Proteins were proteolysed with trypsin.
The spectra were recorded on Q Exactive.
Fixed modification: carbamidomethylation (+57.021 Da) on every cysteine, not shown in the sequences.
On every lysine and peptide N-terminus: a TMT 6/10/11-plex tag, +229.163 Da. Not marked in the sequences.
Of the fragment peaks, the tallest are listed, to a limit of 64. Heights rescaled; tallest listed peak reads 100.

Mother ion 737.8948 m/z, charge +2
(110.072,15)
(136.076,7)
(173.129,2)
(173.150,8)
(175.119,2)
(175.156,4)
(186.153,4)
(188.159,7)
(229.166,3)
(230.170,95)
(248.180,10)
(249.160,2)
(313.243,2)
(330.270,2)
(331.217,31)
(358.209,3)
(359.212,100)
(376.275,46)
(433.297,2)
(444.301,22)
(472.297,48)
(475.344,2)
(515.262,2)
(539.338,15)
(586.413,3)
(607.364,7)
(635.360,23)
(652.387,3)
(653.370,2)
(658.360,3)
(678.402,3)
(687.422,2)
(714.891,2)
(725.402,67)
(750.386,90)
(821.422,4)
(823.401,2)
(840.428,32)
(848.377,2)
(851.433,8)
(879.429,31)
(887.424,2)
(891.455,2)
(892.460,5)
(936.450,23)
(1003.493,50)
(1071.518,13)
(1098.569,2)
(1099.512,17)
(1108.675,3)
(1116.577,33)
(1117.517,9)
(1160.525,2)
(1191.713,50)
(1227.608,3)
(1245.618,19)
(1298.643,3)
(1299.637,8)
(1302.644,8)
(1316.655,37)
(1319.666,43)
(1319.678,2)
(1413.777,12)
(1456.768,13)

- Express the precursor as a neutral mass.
  1473.775 Da, which is the difference m/z − 1.00728 multiplied by 2.

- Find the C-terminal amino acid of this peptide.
  That is lysine (K).

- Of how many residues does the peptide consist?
  8 residues in total.

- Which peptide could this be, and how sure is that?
  EIYDEGYK
Probability correct: 99%

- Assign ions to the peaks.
  359.212 [b1]; 230.170 [cleaved tag]; 750.386 [b4]; 725.402 [y4]; 1003.493 [y6]; 472.297 [b2]; 376.275 [y1]; 1116.577 [y7]; 840.428 [y5]; 331.217 [a1]; 879.429 [b5]; 936.450 [b6]; 635.360 [b3]; 444.301 [a2]; 1099.512 [b7]; 539.338 [y2]; 1071.518 [a7]; 851.433 [a5]; 136.076 [imm(Y)]; 607.364 [a3]; 823.401 [y5-NH3]; 1098.569 [y7-H2O]

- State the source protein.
  Heavy-metal-associated domain-containing protein (ACR79_10620, W8U965), residues 59 to 66 (not unique: other genes encoding it, 5).

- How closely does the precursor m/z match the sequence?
  The m/z calculates to 737.8951, so the error is -0.4 ppm.